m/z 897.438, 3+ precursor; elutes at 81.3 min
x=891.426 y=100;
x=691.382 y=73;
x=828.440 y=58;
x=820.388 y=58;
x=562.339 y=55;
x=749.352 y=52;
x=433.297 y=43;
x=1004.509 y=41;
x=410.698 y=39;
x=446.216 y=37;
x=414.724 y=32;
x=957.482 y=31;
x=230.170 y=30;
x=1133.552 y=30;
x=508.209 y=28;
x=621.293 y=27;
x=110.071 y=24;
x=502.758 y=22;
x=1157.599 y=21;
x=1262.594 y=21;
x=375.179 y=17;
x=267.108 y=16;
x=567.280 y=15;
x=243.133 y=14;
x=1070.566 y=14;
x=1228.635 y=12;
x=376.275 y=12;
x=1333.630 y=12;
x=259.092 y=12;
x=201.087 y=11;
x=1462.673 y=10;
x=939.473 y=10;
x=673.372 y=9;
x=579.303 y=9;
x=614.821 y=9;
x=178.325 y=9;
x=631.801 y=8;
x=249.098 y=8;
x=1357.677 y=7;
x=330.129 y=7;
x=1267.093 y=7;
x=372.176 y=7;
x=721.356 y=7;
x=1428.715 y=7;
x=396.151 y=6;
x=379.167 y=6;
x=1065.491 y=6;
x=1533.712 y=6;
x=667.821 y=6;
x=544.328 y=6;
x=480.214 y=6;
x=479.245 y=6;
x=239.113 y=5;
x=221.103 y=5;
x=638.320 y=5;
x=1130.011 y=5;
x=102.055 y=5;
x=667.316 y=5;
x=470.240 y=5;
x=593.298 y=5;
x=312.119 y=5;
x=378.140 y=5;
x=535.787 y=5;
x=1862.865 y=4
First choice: [TMT6plex]-C[Methylthio]ELQAALEEAEASLEHEEGK[TMT6plex]
Conf.: 0.50
Also possible: [TMT6plex]-C[Methylthio]EIQAALEEAEASLEHEEGK[TMT6plex] (confidence 0.50)
Precursor neutral mass: 2689.292 Da
Identified fragments (best match):
376.275 → y1
433.297 → y2
562.339 → y3
691.382 → y4
828.440 → y5
414.724 → y5++
957.482 → y6
479.245 → y6++
1070.566 → y7
535.787 → y7++
1157.599 → y8
579.303 → y8++
1228.635 → y9
614.821 → y9++
1357.677 → y10
1428.715 → y11
379.167 → b1
508.209 → b2
621.293 → b3
749.352 → b4
820.388 → b5
891.426 → b6
1004.509 → b7
1133.552 → b8
1262.594 → b9
1333.630 → b10
1462.673 → b11
1533.712 → b12
1862.865 → b15
544.328 → y3-H2O
673.372 → y4-H2O
939.473 → y6-H2O
470.240 → y6-H2O++
480.214 → a2
593.298 → a3
721.356 → a4
201.087 → EA internal
239.113 → EH-CO internal
243.133 → EL internal
249.098 → EH-H2O internal
259.092 → EE internal
267.108 → EH internal
312.119 → EEA-H2O internal
330.129 → EEA internal
372.176 → LEE internal
378.140 → EHE-H2O internal
396.151 → EHE internal
102.055 → E immonium
110.071 → H immonium
230.170 → cleaved tag

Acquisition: The sample is from Mus musculus. Experimental condition: strain: C57BL/6J; material: quadriceps muscle; extract: TiO2 phosphopeptide enrichment (acetyl-lysine flow-through); sex: female; mixed groups: young, aged, aged + Corylin, pooled reference. Protein digestion was performed with trypsin. Run on Orbitrap Fusion Lumos.